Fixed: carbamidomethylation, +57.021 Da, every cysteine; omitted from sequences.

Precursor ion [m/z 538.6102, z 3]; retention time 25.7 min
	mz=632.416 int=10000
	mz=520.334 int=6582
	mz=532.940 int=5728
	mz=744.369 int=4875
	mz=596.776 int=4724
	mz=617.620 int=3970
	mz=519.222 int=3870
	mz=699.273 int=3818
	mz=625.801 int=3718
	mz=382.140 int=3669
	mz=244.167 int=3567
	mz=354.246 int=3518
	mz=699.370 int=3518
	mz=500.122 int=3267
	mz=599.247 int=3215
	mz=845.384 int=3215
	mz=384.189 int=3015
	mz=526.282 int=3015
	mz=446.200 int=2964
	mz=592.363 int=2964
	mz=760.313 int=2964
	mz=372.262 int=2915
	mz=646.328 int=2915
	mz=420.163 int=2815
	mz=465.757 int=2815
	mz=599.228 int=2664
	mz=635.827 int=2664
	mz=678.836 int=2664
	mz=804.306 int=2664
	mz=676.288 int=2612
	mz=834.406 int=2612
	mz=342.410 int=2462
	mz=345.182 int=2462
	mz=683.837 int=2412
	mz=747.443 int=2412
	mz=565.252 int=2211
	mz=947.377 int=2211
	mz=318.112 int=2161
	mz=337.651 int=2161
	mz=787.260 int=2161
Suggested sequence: TKDGYTNSDIFKPK
Probability correct: 0.90
Modifications: none
Chemical formula: C72H112N18O24
Precursor error: -0.6 ppm
Bond coverage: 5 of 13
Precursor neutral mass: 1612.809 Da
Order not shown by the fragments: T1-D3, G4-S8, I10-F11, P13-K14
Fragment assignments:
m/z 632.42: y(5)+
m/z 532.94: p-NH3+++
m/z 244.17: y(2)+
m/z 384.19: b(4)-H2O+
m/z 372.26: y(3)+
m/z 465.76: y(8)-H2O++
m/z 345.18: b(3)+
m/z 683.84: y(12)-H2O++
m/z 747.44: y(6)+

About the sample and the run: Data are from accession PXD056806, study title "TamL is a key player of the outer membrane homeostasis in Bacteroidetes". The material is from Flavobacterium johnsoniae. The sample: medium: CYE medium. The proteins were cleaved with trypsin. Data acquired on timsTOF Pro.